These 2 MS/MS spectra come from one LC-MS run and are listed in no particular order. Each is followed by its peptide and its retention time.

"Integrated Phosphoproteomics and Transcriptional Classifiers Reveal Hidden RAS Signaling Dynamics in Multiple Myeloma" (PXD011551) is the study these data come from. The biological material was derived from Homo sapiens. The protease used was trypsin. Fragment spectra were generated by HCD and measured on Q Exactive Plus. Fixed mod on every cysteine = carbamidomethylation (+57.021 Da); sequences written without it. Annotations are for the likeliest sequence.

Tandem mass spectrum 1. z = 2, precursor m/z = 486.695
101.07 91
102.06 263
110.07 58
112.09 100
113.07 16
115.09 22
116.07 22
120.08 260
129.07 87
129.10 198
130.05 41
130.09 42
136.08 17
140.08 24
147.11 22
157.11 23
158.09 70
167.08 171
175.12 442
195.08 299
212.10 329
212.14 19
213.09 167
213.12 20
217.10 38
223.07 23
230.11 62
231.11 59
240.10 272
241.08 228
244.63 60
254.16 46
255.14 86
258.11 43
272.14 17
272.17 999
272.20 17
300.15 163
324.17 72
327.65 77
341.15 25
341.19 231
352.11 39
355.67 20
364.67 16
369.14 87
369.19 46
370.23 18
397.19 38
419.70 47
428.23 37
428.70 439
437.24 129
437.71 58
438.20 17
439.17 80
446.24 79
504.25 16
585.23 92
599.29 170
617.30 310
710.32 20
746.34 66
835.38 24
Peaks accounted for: y1 +R at 175.12, y2 +P at 272.17, y3 +S(ph) at 439.17, b2 +QE at 258.11, y1-H2O at 157.11, y1-NH3 at 158.09, y2-H2O at 254.16, y2-NH3 at 255.14, y3-H3PO4 at 341.19, y4-H3PO4²⁺ at 244.63, y5-H3PO4 at 617.30, y6-H3PO4 at 746.34, b2-H2O at 240.10, b2-NH3 at 241.08, b3-H2O at 369.14, a1 at 101.07, a2 at 230.11, precursor-H3PO4²⁺ at 437.71, E immonium at 102.06, R-NH3 immonium at 112.09, F immonium at 120.08
Rank 1: QEEFS(ph)PR (confidence 0.99)
tR = 64.7 min

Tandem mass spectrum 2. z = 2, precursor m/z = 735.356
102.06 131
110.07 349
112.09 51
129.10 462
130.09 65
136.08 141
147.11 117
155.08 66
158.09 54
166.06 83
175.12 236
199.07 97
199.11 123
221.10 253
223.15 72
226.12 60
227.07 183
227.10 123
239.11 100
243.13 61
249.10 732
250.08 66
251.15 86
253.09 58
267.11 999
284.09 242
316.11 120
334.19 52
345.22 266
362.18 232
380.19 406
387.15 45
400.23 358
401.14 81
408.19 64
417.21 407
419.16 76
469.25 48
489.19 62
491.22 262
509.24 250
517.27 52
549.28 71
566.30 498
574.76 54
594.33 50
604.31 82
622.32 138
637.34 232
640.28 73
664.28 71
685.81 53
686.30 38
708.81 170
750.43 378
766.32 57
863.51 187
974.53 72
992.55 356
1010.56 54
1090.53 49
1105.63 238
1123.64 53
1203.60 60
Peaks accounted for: y1 +R at 175.12, y3 +PQ at 400.23, y5 +PS(ph) at 664.28, y9 at 1090.53, y10 +I at 1203.60, b2 +EH at 267.11, b3 +I at 380.19, b4 +E at 509.24, b5 +I at 622.32, y1-NH3 at 158.09, y4-H3PO4 at 469.25, y5-H3PO4 at 566.30, y6-H3PO4 at 637.34, y7-H3PO4 at 750.43, y8-H3PO4 at 863.51, y9-H3PO4 at 992.55, y10-H3PO4 at 1105.63, b2-H2O at 249.10, b3-H2O at 362.18, b4-H2O at 491.22, b5-H2O at 604.31, a1 at 102.06, a2 at 239.11, a5 at 594.33, internal HI-CO at 223.15, internal PQ at 226.12, internal IE at 243.13, internal HI at 251.15, H immonium at 110.07, R-NH3 immonium at 112.09
Rank 1: EHIEIIAPS(ph)PQR (confidence 0.90)
tR = 129.6 min